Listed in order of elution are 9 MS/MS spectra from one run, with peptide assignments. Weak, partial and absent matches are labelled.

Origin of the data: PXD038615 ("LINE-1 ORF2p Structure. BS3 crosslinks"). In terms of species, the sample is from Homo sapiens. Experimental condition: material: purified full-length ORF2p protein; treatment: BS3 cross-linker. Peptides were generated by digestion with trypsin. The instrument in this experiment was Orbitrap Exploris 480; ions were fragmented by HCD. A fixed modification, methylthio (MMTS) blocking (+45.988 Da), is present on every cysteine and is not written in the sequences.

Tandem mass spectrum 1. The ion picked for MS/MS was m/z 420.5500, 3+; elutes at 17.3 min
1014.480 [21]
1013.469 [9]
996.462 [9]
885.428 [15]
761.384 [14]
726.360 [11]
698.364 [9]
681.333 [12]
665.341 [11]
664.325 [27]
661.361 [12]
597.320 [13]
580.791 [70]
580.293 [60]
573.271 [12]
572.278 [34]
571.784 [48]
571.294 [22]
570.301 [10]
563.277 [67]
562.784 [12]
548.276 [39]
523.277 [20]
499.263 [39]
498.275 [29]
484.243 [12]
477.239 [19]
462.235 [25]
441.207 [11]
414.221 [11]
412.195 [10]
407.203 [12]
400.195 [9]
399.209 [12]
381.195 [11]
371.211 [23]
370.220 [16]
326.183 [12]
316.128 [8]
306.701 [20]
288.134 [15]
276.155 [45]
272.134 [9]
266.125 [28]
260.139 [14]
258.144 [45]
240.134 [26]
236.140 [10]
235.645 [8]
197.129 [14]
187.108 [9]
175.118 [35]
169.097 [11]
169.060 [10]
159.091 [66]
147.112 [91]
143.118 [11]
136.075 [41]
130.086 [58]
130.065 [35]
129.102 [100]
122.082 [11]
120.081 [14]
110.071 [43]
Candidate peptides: {"VN(+0.98)RQPTTWEK": 0.90, "VNRQ(+0.98)PTTWEK": 0.10}
Same sequence; the site is what is uncertain.
What each peak is, assuming the first: 147.112 y1 | 276.155 y2 | 462.235 y3 | 563.277 y4 | 664.325 y5 | 761.384 y6 | 381.195 y6^2 | 523.277 y8^2 | 580.791 y9^2 | 499.263 b4 | 129.102 y1-H2O | 130.086 y1-NH3 | 258.144 y2-H2O | 571.784 y9-H2O^2 | 572.278 y9-NH3^2 | 484.243 b8-NH3^2 | 187.108 a2 | 260.139 TW-CO internal | 272.134 N(+0.98)R internal | 288.134 TW internal | 316.128 WE internal | 400.195 N(+0.98)RQ internal | 159.091 immonium W

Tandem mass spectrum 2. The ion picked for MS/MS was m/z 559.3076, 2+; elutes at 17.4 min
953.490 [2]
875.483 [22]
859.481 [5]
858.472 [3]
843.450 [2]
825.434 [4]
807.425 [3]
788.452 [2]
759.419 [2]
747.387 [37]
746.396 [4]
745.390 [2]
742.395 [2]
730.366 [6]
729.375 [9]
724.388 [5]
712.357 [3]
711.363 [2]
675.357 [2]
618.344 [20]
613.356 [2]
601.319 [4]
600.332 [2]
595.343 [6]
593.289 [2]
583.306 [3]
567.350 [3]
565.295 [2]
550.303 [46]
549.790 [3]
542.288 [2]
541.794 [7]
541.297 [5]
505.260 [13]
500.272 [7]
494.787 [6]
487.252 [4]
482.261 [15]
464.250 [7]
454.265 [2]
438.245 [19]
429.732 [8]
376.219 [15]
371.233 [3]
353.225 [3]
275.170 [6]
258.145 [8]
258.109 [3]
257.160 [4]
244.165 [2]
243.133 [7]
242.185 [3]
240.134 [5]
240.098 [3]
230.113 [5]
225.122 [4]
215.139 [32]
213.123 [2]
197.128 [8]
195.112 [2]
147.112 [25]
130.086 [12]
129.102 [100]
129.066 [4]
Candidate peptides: {"ELKEIETQK": 0.99}
What each peak is: 147.112 y1 | 275.170 y2 | 376.219 y3 | 505.260 y4 | 618.344 y5 | 747.387 y6 | 875.483 y7 | 438.245 y7^2 | 494.787 y8^2 | 243.133 b2 | 371.233 b3 | 500.272 b4 | 613.356 b5 | 742.395 b6 | 843.450 b7 | 129.102 y1-H2O | 130.086 y1-NH3 | 257.160 y2-H2O | 258.145 y2-NH3 | 487.252 y4-H2O | 600.332 y5-H2O | 601.319 y5-NH3 | 729.375 y6-H2O | 730.366 y6-NH3 | 429.732 y7-NH3^2 | 225.122 b2-H2O | 482.261 b4-H2O | 595.343 b5-H2O | 724.388 b6-H2O | 825.434 b7-H2O | 953.490 b8-H2O | 215.139 a2 | 550.303 prec-H2O^2 | 230.113 TQ internal | 242.185 LK internal

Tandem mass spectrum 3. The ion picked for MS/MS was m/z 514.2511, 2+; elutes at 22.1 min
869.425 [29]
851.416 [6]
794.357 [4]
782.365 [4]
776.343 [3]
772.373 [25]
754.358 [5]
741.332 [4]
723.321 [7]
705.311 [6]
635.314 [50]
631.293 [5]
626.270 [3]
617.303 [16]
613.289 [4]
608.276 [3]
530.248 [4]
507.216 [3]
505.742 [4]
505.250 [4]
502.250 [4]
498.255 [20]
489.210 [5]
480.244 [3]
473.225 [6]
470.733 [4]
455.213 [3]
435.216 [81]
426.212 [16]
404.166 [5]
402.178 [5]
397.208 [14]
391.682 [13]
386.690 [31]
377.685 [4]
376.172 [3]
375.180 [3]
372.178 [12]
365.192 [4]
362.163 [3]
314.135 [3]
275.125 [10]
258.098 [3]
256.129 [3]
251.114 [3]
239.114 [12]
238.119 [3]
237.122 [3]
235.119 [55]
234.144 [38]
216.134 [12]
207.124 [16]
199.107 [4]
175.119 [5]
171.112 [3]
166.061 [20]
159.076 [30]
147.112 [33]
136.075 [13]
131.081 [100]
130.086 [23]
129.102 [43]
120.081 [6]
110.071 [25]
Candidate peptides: {"SAPHHTYSK": 0.99}
What each peak is: 147.112 y1 | 234.144 y2 | 397.208 y3 | 498.255 y4 | 635.314 y5 | 772.373 y6 | 386.690 y6^2 | 869.425 y7 | 435.216 y7^2 | 470.733 y8^2 | 159.076 b2 | 256.129 b3 | 530.248 b5 | 631.293 b6 | 794.357 b7 | 129.102 y1-H2O | 130.086 y1-NH3 | 216.134 y2-H2O | 480.244 y4-H2O | 617.303 y5-H2O | 754.358 y6-H2O | 377.685 y6-H2O^2 | 851.416 y7-H2O | 426.212 y7-H2O^2 | 238.119 b3-H2O | 375.180 b4-H2O | 613.289 b6-H2O | 776.343 b7-H2O | 131.081 a2 | 502.250 a5 | 505.250 prec-H2O^2 | 505.742 prec-NH3^2 | 207.124 PH-CO internal | 235.119 PH internal | 239.114 HT internal | 275.125 HH internal | 372.178 PHH internal | 376.172 HHT internal | 402.178 HTY internal | 473.225 PHHT internal | 489.210 HTYS internal | 723.321 PHHTYS internal | 110.071 immonium H | 136.075 immonium Y

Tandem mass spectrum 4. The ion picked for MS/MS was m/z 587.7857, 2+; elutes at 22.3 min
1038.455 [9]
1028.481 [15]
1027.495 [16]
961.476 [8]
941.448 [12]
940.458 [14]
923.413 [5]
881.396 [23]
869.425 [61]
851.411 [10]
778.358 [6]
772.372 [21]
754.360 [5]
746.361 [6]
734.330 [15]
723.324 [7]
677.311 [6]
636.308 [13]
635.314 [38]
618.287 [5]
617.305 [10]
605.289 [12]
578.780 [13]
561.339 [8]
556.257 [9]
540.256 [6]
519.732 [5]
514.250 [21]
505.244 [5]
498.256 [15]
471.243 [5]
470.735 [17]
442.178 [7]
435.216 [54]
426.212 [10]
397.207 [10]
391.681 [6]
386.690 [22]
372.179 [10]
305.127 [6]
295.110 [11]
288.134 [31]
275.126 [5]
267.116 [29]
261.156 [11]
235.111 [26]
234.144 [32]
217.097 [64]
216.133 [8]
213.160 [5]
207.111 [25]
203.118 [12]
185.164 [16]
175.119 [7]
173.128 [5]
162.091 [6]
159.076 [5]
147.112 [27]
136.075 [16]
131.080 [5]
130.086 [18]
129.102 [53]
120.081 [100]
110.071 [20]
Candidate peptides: {"FSAPHHTYSK": 0.99}
What each peak is: 147.112 y1 | 234.144 y2 | 397.207 y3 | 498.256 y4 | 635.314 y5 | 772.372 y6 | 386.690 y6^2 | 869.425 y7 | 435.216 y7^2 | 940.458 y8 | 470.735 y8^2 | 1027.495 y9 | 514.250 y9^2 | 540.256 b5 | 677.311 b6 | 778.358 b7 | 129.102 y1-H2O | 130.086 y1-NH3 | 216.133 y2-H2O | 617.305 y5-H2O | 618.287 y5-NH3 | 754.360 y6-H2O | 851.411 y7-H2O | 426.212 y7-H2O^2 | 505.244 y9-H2O^2 | 217.097 b2-H2O | 288.134 b3-H2O | 923.413 b8-H2O | 207.111 a2 | 578.780 prec-H2O^2 | 131.080 SA-CO internal | 159.076 SA internal | 275.126 HH internal | 372.179 PHH internal | 723.324 PHHTYS internal | 110.071 immonium H | 120.081 immonium F | 136.075 immonium Y

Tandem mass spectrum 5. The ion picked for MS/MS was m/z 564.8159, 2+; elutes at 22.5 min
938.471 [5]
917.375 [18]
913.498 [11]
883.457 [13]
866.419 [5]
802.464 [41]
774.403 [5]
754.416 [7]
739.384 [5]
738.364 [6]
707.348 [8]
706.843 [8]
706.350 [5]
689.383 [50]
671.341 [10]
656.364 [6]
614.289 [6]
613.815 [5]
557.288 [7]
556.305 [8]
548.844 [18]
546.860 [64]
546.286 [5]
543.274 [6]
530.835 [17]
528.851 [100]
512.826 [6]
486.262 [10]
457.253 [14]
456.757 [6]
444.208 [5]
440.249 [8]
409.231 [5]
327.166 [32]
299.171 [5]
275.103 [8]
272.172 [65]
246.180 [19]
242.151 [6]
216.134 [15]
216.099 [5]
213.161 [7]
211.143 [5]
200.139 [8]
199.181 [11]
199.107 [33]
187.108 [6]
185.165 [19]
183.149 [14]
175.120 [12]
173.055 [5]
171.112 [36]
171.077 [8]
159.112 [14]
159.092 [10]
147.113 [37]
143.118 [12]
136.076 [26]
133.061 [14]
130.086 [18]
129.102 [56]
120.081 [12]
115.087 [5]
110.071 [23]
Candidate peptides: {"(+27.99)-GIQLGKEEVK": 0.80}
What each peak is: 147.113 y1 | 246.180 y2 | 689.383 y6 | 802.464 y7 | 199.107 b2 | 327.166 b3 | 440.249 b4 | 754.416 b7 | 883.457 b8 | 129.102 y1-H2O | 130.086 y1-NH3 | 913.498 y8-NH3 | 456.757 y8-H2O^2 | 457.253 y8-NH3^2 | 866.419 b8-NH3 | 171.112 a2 | 299.171 a3 | 556.305 prec-NH3^2 | 444.208 GKEE internal

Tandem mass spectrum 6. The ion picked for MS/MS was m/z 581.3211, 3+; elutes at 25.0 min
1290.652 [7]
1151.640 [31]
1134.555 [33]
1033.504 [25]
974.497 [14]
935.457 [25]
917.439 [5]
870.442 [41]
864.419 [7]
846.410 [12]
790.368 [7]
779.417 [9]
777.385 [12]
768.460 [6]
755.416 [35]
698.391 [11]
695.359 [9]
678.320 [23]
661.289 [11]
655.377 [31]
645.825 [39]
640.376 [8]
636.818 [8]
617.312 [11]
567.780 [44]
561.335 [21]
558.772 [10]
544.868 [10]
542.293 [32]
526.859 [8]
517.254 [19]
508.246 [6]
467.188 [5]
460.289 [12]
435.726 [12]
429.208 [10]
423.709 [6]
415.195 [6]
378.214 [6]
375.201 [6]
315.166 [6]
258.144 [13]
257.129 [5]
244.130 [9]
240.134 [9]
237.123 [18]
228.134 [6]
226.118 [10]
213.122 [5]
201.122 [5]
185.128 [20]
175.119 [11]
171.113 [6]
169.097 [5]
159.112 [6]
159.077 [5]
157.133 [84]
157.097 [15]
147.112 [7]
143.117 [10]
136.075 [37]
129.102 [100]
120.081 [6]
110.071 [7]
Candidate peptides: {"AIYDKPTANIILNGQ(-17.03)K": 0.70}
What each peak is: 147.112 y1 | 258.144 y2 | 315.166 y3 | 429.208 y4 | 542.293 y5 | 655.377 y6 | 768.460 y7 | 1151.640 y11 | 640.376 y12^2 | 779.417 y14^2 | 185.128 b2 | 974.497 b9 | 129.102 y1-H2O | 240.134 y2-H2O | 157.133 a2 | 136.075 immonium Y

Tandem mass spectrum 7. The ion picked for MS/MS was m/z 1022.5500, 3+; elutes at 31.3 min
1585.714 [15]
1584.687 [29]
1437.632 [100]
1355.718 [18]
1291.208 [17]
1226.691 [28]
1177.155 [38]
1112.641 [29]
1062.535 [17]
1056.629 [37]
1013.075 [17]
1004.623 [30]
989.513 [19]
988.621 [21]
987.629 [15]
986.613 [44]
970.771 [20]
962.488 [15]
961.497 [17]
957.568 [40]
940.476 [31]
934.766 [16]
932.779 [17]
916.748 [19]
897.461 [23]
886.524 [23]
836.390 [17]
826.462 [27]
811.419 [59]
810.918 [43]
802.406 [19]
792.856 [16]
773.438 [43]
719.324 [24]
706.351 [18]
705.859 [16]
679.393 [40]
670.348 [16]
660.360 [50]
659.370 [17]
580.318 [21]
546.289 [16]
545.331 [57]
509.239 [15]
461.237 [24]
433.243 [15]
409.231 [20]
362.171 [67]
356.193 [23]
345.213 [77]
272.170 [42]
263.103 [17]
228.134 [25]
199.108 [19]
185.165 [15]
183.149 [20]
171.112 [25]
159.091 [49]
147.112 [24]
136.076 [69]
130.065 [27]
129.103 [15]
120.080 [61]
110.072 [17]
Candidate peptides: {"LNQEEVESLNRPITGSEIVAIIN(+0.98)SLPTK": 0.98}
What each peak is: 147.112 y1 | 345.213 y3 | 545.331 y5 | 660.360 y6 | 773.438 y7 | 886.524 y8 | 957.568 y9 | 1056.629 y10 | 1112.641 y21^2 | 1177.155 y22^2 | 1226.691 y23^2 | 1291.208 y24^2 | 1355.718 y25^2 | 228.134 b2 | 356.193 b3 | 129.103 y1-H2O

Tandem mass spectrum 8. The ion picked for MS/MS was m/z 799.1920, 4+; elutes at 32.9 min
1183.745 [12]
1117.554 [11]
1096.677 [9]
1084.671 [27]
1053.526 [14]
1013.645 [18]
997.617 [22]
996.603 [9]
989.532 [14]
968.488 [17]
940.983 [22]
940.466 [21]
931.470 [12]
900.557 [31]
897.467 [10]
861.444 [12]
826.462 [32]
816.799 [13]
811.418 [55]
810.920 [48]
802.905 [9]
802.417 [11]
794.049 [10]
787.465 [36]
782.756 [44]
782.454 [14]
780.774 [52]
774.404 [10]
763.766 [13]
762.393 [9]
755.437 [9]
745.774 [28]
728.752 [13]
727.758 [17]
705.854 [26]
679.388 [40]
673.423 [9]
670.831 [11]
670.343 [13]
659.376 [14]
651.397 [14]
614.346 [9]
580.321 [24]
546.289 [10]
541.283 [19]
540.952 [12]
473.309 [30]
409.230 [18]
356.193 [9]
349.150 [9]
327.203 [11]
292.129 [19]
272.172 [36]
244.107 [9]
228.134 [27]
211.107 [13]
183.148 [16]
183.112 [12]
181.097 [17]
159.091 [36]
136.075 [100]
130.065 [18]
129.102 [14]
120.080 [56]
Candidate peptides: {"LNQEEVESLNRPITGSEIVAIINSLPTKK as its M+1 isotope": 0.85}
What each peak is: 473.309 y4 | 673.423 y6 | 787.465 y7 | 900.557 y8 | 1013.645 y9 | 1084.671 y10 | 1183.745 y11 | 228.134 b2 | 356.193 b3 | 129.102 y1-H2O | 996.603 y9-NH3 | 211.107 b2-NH3

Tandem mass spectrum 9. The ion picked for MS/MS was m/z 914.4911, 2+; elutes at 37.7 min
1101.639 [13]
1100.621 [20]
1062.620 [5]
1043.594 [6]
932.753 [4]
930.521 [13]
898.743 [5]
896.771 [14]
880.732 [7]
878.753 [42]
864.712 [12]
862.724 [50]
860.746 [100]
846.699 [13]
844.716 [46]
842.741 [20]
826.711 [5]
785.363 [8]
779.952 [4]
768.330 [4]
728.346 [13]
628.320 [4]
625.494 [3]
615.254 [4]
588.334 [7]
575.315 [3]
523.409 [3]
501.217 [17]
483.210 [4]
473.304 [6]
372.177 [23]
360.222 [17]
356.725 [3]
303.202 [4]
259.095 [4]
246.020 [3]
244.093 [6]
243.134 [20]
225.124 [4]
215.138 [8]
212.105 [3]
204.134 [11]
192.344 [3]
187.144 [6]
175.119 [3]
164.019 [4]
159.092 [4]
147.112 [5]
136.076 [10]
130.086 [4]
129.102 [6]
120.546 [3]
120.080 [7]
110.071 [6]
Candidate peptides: {"(+27.99)-TLEENLGITIQDIGVGK": 0.90}
What each peak is: 147.112 y1 | 204.134 y2 | 303.202 y3 | 360.222 y4 | 473.304 y5 | 588.334 y6 | 930.521 y9 | 1043.594 y10 | 1100.621 y11 | 243.134 b2 | 372.177 b3 | 501.217 b4 | 615.254 b5 | 728.346 b6 | 785.363 b7 | 129.102 y1-H2O | 130.086 y1-NH3 | 225.124 b2-H2O | 483.210 b4-H2O | 768.330 b7-NH3 | 215.138 a2